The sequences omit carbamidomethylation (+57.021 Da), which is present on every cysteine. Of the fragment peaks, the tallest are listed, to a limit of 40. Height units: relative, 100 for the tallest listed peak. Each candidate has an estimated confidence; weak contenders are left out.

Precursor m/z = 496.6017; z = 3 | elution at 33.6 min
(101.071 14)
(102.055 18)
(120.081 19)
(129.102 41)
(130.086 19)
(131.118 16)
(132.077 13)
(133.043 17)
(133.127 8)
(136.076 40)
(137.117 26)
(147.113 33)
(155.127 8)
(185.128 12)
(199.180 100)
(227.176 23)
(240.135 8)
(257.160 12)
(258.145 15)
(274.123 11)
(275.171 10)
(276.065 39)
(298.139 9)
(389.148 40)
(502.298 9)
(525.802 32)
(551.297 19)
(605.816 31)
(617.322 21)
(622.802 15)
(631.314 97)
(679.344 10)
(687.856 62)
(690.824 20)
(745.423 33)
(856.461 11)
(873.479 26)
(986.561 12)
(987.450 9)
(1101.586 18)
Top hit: ILCDIQKDNLQK
Probability: 99%
Mods: only the fixed ones | Monoisotopic mass: 1486.7814 Da | Mass error: +1.3 ppm | Residues the ladder does not order: N9-L10
Assigned peaks: {"a2": 199.180, "y10^2": 631.314, "y11^2": 687.856, "y1-H2O": 129.102, "int. LCD": 389.148, "int. CD": 276.065, "y6": 745.423, "y1": 147.113, "y7": 873.479, "b2": 227.176, "y5": 617.322, "y1-NH3": 130.086, "y9^2": 551.297, "y9": 1101.586, "immonium C(cam)": 133.043, "y10-NH3^2": 622.802, "y2-NH3": 258.145, "immonium Q": 101.071, "y8": 986.561, "y2-H2O": 257.160, "int. LC": 274.123, "y2": 275.171, "y11-NH3^2": 679.344, "y4": 502.298}

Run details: Sample organism: Homo sapiens. Sample details: extract: whole proteome; method: triplex SILAC (light/medium/heavy), basic reversed-phase fractionation, Q Exactive; silac mix: light lenalidomide 1 uM, medium lenalidomide 10 uM, heavy DMSO; fraction: 04. The sample was digested using trypsin. Acquired with HCD fragmentation.